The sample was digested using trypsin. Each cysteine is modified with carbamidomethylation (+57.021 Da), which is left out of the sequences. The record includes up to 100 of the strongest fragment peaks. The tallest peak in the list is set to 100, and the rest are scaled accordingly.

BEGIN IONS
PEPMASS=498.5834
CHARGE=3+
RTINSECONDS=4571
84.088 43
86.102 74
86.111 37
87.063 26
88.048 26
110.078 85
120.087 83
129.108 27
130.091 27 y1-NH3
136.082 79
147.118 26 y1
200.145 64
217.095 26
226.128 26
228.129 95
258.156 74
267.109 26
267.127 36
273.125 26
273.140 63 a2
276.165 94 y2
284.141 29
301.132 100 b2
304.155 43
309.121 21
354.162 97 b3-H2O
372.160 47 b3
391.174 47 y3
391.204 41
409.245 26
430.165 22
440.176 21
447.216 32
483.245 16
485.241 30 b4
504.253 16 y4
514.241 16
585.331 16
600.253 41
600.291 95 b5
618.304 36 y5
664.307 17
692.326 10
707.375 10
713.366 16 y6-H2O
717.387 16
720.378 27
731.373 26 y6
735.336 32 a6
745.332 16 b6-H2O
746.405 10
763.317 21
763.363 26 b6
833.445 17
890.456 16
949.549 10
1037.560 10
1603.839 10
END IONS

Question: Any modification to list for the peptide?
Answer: No modification to report.

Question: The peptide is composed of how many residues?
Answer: 12 amino acid residues.

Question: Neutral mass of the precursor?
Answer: It comes to 1492.728 Da, via (m/z − 1.00728) × 3.

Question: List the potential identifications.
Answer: HYALDYLNIDEK
ID confidence: 99%
Competing matches: n/a

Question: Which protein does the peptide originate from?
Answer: tRNA dimethylallyltransferase (miaA, Q9ZJJ7, Helicobacter pylori), residues 69 to 80.

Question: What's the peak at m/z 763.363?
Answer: m/z 763.363 is identified as b6, representing the first 6 residues (HYALDY), charge 1+.

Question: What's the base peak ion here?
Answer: mz=301.132; ion=b2; description=the first 2 residues (HY), charge 1+